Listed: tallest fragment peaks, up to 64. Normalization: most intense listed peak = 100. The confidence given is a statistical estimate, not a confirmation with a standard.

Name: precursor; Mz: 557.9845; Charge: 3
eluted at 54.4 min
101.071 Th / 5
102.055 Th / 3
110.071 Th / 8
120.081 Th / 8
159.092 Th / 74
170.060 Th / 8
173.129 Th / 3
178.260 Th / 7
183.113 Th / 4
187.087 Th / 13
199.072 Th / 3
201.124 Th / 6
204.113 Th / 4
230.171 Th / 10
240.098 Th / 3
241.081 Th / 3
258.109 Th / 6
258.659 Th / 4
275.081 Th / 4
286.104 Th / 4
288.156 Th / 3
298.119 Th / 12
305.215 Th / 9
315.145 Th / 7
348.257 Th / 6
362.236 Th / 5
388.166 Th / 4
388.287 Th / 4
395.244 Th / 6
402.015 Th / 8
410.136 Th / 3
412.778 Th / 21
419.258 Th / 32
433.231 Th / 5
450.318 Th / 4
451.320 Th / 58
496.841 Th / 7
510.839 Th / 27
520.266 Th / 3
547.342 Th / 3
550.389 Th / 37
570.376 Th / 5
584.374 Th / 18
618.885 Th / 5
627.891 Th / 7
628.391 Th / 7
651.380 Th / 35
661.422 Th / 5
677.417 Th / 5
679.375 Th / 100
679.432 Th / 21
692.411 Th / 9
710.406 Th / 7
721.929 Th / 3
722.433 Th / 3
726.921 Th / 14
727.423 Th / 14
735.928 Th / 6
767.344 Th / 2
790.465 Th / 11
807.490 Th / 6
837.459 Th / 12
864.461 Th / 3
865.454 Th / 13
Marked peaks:
- 101.07: imm Q
- 102.06: imm E
- 159.09: imm W
- 240.10: internal QE-H2O
- 258.11: internal QE
- 305.22: intact tag
- 315.15: internal WQ
- 362.24: b1
- 395.24: y4-H2O++
- 419.26: b2
- 451.32: y1
- 550.39: y2
- 651.38: a4
- 661.42: y3-H2O
- 679.38: b4
- 679.43: y3
- 790.47: y4-NH3
- 807.49: y4
- 837.46: a5
- 865.45: b5
Top hit: [+304.2071]-GGPYWQEVK[+304.2071] (confidence 99%)
Modifications: a TMTpro tag on the N-terminus and a TMTpro tag on K9; Precursor error: +2.3 ppm; Backbone bonds with an ion: 7 of 8; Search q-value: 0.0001; Species: Mus musculus; Order not fixed by the main ion series: P3-Y4

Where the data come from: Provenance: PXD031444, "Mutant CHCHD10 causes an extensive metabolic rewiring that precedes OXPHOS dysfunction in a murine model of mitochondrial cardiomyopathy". Origin (species): Mus musculus. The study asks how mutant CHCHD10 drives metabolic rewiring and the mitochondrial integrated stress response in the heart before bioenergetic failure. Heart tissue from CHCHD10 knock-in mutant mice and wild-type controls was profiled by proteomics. Conditions of this sample: material: heart. The peptides result from digestion with trypsin. Which instrument and fragmentation? Orbitrap Fusion Lumos and HCD.